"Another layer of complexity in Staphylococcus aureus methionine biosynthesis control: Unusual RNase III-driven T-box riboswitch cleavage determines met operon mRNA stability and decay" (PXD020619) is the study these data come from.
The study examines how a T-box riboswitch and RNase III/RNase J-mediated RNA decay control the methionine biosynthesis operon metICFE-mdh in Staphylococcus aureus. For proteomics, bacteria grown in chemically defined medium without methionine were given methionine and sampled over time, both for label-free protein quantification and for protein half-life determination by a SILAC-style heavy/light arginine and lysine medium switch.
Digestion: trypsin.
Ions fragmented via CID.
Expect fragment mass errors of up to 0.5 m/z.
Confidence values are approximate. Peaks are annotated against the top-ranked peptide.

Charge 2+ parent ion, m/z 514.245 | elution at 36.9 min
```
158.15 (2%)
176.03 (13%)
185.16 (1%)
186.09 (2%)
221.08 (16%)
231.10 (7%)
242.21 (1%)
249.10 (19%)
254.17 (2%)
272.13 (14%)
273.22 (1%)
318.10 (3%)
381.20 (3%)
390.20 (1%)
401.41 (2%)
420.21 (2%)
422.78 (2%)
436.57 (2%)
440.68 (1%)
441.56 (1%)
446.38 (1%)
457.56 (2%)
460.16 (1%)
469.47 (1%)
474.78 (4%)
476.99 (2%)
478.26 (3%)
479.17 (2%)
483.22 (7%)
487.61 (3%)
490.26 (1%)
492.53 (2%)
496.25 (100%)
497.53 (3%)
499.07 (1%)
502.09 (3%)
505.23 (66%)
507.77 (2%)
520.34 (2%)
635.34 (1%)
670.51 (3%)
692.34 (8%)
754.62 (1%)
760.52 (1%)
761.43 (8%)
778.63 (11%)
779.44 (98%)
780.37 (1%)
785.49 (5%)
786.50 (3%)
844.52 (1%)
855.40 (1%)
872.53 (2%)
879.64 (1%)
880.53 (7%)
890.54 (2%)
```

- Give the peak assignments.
  520.34 -> y4; 692.34 -> y6; 779.44 -> y7; 880.53 -> y8; 249.10 -> b2; 761.43 -> y7-H2O; 381.20 -> y7-H2O++; 231.10 -> b2-H2O; 318.10 -> b3-H2O; 221.08 -> a2; 505.23 -> prec-H2O++; 780.37 -> y7 iso1

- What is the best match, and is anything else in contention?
  FTSGDYTTK(+8.01)
Confidence: secure

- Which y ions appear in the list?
  y4, y6, y7 and y8.